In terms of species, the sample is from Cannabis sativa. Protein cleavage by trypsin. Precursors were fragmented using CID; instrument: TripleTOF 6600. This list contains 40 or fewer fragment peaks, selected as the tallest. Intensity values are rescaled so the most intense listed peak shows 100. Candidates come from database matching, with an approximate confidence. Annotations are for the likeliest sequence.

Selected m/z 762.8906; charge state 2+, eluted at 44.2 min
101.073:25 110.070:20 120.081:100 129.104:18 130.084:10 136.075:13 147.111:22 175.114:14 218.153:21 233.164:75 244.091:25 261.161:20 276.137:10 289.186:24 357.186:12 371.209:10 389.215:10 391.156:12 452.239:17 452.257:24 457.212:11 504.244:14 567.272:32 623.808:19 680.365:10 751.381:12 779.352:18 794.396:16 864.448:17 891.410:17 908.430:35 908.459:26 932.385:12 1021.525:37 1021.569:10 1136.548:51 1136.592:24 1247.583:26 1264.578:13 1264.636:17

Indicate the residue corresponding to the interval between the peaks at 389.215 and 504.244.
With a residue mass of 115.027, aspartate (D) matches the gap of 115.029.

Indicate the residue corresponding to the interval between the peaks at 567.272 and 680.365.
The match is leucine or isoleucine (L/I): gap 113.093, residue mass 113.084.

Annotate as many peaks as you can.
y1 at 147.111, y2 at 218.153, y3 at 289.186, y4 at 452.257, y5 at 567.272, y6 at 680.365, y7 at 794.396, y8 at 908.459, y9 at 1021.525, y10 at 1136.548, y11 at 1264.636, b2 at 261.161, b3 at 389.215, b4 at 504.244, y1-H2O at 129.104, y1-NH3 at 130.084, y8-NH3 at 891.410, y11-NH3 at 1247.583, y11-H2O^2 at 623.808, b3-H2O at 371.209, a2 at 233.164, int. QD at 244.091, immonium F at 120.081, immonium Y at 136.075

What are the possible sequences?
LFQDINNLDYAAK
Confidence in the match: 99%

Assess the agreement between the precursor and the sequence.
The m/z should be 762.8883 in theory, so the error is +3.0 ppm.

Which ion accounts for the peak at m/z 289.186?
The ion at m/z 289.186 is y3, corresponding to the last 3 residues (AAK), charge 1+.